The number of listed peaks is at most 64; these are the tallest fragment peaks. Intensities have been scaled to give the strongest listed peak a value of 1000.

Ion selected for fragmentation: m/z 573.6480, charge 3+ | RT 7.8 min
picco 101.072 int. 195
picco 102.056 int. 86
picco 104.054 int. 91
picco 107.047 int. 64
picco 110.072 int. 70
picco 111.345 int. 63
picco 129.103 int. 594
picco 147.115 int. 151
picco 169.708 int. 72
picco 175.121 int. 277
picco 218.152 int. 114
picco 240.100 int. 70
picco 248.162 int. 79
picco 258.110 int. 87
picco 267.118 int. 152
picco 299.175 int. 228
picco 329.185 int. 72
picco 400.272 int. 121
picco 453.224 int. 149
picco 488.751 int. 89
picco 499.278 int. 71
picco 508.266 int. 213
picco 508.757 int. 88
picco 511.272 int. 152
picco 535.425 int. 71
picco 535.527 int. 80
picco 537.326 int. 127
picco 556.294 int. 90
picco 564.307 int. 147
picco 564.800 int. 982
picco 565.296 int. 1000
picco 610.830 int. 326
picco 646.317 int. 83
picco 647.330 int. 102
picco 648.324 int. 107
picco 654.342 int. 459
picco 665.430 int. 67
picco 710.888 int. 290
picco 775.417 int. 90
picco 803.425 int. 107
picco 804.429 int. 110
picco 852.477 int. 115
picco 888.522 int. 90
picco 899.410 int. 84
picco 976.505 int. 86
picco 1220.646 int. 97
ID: LGQISPEEAEKHPKR
Posterior probability: 99%
Alternative assignments: -
Modifications: none | Precursor mass error: +6.4 ppm | Bonds covered: 8 of 14 | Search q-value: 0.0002 | Protein: Phosphoprotein phosphatase (DEACI_0836, A0A8S0Y458) | Protein positions: 143-157 | Observed mass: 1717.922 Da | Stretches of unproven order: G2-Q3, P6-E10, P13-K14
Ion assignments: 101.072 = Q immonium, 102.056 = E immonium, 110.072 = H immonium, 175.121 = y1, 299.175 = b3, 329.185 = int QIS, 400.272 = y3, 537.326 = y4, 610.830 = y10++, 654.342 = y11++, 665.430 = y5, 710.888 = y12++, 803.425 = y14++, 1220.646 = y10

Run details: Organism of origin: Acididesulfobacillus acetoxydans. Conditions of this sample: strain: DSM 29876; material: cells; medium: anoxic basal medium with glycerol and yeast extract; time: mid-exponential phase; treatment: nitrate as electron acceptor (20 mM nitrate). The proteins were cleaved with trypsin. Fragmentation: HCD; instrument: Orbitrap Exploris 480.